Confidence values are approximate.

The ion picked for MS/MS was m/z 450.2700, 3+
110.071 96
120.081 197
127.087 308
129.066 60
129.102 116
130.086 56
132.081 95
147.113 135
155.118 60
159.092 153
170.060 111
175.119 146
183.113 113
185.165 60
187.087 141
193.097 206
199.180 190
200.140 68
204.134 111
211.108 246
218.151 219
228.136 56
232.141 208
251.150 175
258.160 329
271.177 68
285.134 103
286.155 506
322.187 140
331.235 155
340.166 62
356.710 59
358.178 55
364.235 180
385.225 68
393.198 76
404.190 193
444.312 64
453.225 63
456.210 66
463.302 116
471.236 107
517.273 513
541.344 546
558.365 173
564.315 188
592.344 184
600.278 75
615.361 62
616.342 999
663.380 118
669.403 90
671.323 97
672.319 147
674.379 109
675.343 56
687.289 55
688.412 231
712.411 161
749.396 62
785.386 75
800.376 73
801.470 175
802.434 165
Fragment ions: 147.11: y1 +K, 218.15: y2 +A, 331.24: y3 +I, 444.31: y4 +L, 558.37: y5 +N, 251.15: b2 +IH, 364.24: b3 +L, 463.30: b4 +V, 592.34: b5 +E, 663.38: b6 +A, 129.10: y1-H2O, 130.09: y1-NH3, 200.14: y2-H2O, 110.07: imm(H)
Possible peptides:
#1 IHLVEAQNLIAK (confidence 99%)
Formula: C61H105N17O17
Explained intensity: 18%
Backbone bonds with an ion: 10 of 11
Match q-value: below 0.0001
Observed mass: 1347.788 Da
Stretches of unproven order: I1-H2
Another precursor seems to contribute: HFSVEGQLEFR (3+), giving 175.12: y1, 285.13: b2, 322.19: y2, 471.24: b4, 564.32: y4, 600.28: b5, 749.40: y6

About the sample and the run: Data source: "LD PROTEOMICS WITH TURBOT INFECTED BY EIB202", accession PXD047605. The sample is from Scophthalmus maximus. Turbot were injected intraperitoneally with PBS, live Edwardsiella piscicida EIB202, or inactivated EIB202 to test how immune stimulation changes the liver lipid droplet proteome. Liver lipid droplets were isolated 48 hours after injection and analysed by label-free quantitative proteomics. Sample details: material: liver lipid droplets; time: 48 hours post-injection; treatment: PBS injection (control). The enzyme used for digestion was trypsin. Which instrument and fragmentation? Q Exactive HF and HCD.